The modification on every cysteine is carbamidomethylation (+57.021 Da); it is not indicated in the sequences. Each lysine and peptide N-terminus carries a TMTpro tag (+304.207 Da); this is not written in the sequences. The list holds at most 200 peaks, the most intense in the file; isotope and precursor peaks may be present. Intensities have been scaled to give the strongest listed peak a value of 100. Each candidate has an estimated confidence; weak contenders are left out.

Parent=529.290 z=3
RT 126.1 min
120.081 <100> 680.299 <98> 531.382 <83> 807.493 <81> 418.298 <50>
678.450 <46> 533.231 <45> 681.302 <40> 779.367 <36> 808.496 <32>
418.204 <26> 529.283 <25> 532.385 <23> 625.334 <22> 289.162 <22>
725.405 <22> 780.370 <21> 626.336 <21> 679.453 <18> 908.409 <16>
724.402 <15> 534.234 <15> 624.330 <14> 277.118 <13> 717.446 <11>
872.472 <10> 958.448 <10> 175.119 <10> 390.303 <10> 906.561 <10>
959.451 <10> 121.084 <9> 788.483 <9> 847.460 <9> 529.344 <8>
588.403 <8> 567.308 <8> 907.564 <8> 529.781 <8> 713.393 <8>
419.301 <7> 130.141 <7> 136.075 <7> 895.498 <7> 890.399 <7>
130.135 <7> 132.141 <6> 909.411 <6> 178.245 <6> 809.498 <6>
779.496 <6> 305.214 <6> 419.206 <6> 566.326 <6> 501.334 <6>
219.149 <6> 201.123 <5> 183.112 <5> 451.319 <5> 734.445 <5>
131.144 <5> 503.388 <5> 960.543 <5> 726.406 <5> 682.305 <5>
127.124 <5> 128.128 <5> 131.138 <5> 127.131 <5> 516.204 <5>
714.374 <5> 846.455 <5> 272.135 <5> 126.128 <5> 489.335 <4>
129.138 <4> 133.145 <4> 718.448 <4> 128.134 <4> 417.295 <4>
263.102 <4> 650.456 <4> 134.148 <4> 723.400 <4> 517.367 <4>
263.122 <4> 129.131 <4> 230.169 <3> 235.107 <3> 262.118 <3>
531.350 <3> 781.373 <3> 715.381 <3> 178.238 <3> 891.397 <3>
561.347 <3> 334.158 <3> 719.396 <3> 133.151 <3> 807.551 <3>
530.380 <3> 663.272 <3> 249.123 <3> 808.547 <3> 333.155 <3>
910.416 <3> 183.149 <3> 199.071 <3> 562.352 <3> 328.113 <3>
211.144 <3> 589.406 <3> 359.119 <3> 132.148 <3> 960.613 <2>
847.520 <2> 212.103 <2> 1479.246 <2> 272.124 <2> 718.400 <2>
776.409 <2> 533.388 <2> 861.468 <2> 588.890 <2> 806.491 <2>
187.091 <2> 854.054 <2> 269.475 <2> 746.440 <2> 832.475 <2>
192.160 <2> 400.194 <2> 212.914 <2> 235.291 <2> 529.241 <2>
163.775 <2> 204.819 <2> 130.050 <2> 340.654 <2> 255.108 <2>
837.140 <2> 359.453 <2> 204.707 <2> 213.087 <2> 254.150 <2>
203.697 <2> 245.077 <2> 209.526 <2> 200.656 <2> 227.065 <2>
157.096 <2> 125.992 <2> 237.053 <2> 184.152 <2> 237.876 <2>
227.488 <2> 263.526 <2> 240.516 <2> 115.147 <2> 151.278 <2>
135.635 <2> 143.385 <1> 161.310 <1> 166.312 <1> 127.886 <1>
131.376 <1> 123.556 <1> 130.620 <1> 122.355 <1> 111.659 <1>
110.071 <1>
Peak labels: 175.12 (y1 +R); 289.16 (y2 +N); 418.20 (y3 +E); 533.23 (y4 +D); 680.30 (y5 +F); 340.65 (y5^2); 779.37 (y6 +V); 908.41 (y7 +E); 418.30 (b1 +L); 531.38 (b2 +L); 678.45 (b3 +F); 807.49 (b4 +E); 906.56 (b5 +V); 272.14 (y2-17); 400.19 (y3-18); 516.20 (y4-17); 663.27 (y5-17); 890.40 (y7-18); 390.30 (a1); 503.39 (a2); 650.46 (a3); 779.50 (a4); 227.07 (int. DE-18); 235.11 (int. FD-28); 245.08 (int. DE); 249.12 (int. FE-28); 263.10 (int. FD); 277.12 (int. FE); 359.12 (int. DEN); 120.08 (imm(F)); 305.21 (tag ion); 126.13 (reporter); 127.12 (reporter); 127.13 (reporter); 128.13 (reporter); 128.13 (reporter); 129.13 (reporter); 129.14 (reporter); 130.14 (reporter); 130.14 (reporter); 131.14 (reporter); 131.14 (reporter); 132.14 (reporter); 132.15 (reporter); 133.15 (reporter); 133.15 (reporter); 134.15 (reporter); 121.08 (imm(F)+i); 419.21 (y3+i); 419.30 (b1+i); 532.39 (b2+i); 533.39 (b2+2i); 534.23 (y4+i); 679.45 (b3+i); 681.30 (y5+i); 682.31 (y5+2i); 780.37 (y6+i); 781.37 (y6+2i); 808.50 (b4+i); 809.50 (b4+2i); 891.40 (y7-18+i); 907.56 (b5+i); 909.41 (y7+i); 910.42 (y7+2i)
Candidate: LLFEVFDENR (confident)
Elemental formula: C67[13C]7H113N15[15N]2O21
Calculated monoisotopic mass: 1584.8472 Da
Residues whose order the peaks leave open: none

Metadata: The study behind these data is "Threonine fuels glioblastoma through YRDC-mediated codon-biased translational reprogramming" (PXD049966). The biological source of the sample is Homo sapiens. The study asks how threonine and the tRNA t6A-modifying enzyme YRDC support elevated translation in glioblastoma stem cells. Proteomes of patient-derived glioblastoma stem cells grown in control or threonine-altered medium were compared using multiplexed TMTpro labelling. Cleaved with trypsin. Note that the data were acquired on Orbitrap Fusion Lumos with HCD fragmentation.